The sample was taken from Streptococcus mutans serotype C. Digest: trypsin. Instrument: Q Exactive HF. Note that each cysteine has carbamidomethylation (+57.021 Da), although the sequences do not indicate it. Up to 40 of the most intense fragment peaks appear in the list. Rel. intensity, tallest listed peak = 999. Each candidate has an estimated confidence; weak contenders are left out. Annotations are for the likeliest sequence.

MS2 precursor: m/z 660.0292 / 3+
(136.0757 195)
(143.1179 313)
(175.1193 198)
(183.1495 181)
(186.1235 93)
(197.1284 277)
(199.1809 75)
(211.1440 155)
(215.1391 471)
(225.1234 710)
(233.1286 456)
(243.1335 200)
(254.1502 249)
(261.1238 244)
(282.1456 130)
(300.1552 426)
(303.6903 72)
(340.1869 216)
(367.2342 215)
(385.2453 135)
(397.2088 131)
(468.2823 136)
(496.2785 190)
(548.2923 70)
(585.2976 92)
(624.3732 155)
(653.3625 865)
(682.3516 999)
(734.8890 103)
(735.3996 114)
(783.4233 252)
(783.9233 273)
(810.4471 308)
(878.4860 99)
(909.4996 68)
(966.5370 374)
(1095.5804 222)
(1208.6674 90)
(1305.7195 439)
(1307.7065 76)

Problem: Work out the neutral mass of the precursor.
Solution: 1977.066 Da, where the mass equals 3 times (m/z − 1.00728).

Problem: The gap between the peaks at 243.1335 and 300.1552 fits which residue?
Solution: The observed gap, 57.0217, agrees with the residue mass of glycine (G), 57.0215.

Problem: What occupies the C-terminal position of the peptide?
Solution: Arginine (R)

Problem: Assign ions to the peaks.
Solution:
175.1193 y1 +R
585.2976 y5
682.3516 y6 +P
810.4471 y7 +K
966.5370 y9 +GV
1095.5804 y10 +E
548.2923 y10^2
1208.6674 y11 +L
1305.7195 y12 +P
653.3625 y12^2
734.8890 y13^2 +Y
783.4233 y14^2 +P
243.1335 b2 +EL
300.1552 b3 +G
397.2088 y7-NH3^2
225.1234 b2-H2O
282.1456 b3-H2O
215.1391 a2
183.1495 int(IP-CO)
211.1440 int(IP)
233.1286 int(PY-CO)
261.1238 int(PY)
340.1869 int(PLE)
496.2785 int(PLEGV)
624.3732 int(PLEGVK)
136.0757 Imm-Y
783.9233 y14^2 isotope

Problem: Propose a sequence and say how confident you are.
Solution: ELGIPYPLEGVKPPTPDR
Confidence in the match: 99%